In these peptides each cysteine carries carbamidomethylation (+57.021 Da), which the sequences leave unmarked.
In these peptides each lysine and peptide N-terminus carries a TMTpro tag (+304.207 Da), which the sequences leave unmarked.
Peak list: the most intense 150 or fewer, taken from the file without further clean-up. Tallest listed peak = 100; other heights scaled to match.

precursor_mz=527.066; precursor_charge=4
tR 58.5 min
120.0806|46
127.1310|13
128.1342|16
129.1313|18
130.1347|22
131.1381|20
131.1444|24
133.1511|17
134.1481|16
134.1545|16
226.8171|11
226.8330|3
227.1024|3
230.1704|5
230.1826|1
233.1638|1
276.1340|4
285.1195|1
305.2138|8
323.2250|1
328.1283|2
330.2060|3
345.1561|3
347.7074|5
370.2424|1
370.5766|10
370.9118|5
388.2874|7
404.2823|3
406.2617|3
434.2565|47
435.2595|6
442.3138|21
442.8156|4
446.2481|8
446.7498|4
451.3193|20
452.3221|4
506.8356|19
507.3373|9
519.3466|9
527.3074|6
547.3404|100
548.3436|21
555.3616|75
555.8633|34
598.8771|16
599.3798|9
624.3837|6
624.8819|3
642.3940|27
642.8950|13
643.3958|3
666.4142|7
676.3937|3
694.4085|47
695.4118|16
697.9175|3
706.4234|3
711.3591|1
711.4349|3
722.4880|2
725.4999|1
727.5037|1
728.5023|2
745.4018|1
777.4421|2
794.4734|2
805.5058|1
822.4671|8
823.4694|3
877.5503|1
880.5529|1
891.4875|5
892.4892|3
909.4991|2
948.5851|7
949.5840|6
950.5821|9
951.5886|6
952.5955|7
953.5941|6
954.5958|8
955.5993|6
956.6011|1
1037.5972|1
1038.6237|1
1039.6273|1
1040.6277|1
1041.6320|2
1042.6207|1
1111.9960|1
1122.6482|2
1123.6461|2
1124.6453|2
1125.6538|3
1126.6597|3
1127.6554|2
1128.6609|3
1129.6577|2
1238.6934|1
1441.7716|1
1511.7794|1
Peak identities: 451.3193 = y1+ +K, 442.3138 = y2++ +K, 506.8356 = y3++ +E, 555.3616 = y4++ +P, 370.5766 = y4+++, 598.8771 = y5++ +S, 642.3940 = y6++ +S, 706.4234 = y7++ +Q, 434.2565 = b1+ +E, 547.3404 = b2+ +L, 694.4085 = b3+ +F, 822.4671 = b4+ +Q, 909.4991 = b5+ +S, 676.3937 = b3-H2O+, 891.4875 = b5-H2O+, 406.2617 = a1+, 519.3466 = a2+, 666.4142 = a3+, 794.4734 = a4+, 227.1024 = int PE, 276.1340 = int FQ, 120.0806 = immonium F, 305.2138 = tag ion, 127.1310 = tag reporter, 128.1342 = tag reporter, 129.1313 = tag reporter, 130.1347 = tag reporter, 131.1381 = tag reporter, 131.1444 = tag reporter, 133.1511 = tag reporter, 134.1481 = tag reporter, 134.1545 = tag reporter, 370.9118 = y4+++ isotope, 435.2595 = b1+ isotope, 442.8156 = y2++ isotope, 452.3221 = y1+ isotope, 507.3373 = y3++ isotope, 548.3436 = b2+ isotope, 555.8633 = y4++ isotope, 599.3798 = y5++ isotope, 642.8950 = y6++ isotope, 643.3958 = y6++ 2nd isotope, 695.4118 = b3+ isotope, 823.4694 = b4+ isotope, 892.4892 = b5-H2O+ isotope
Proposed peptide: ELFQSSPEKK, 99%
PTMs: only the fixed ones; Formula: C77[13C]21H160N16[15N]6O27; Theoretical neutral mass: 2104.2350 Da; Bond coverage: 9 of 9; Precursor neutral mass: 2104.235 Da; Stretches of unproven order: none

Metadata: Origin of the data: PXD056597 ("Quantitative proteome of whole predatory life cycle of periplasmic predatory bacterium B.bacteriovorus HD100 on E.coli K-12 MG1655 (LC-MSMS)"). The sample comes from Bdellovibrio bacteriovorus HD100. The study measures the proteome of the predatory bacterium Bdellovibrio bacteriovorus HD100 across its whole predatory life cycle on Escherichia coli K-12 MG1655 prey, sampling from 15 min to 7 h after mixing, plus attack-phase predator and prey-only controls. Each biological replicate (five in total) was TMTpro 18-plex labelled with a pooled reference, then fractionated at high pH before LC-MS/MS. Sample conditions: strain: HD100 and K-12 MG1655; material: cell pellet; genotype: wild type; medium: Ca/HEPES buffer. The digesting enzyme was trypsin. The experiment used Orbitrap Fusion Lumos as its mass spectrometer.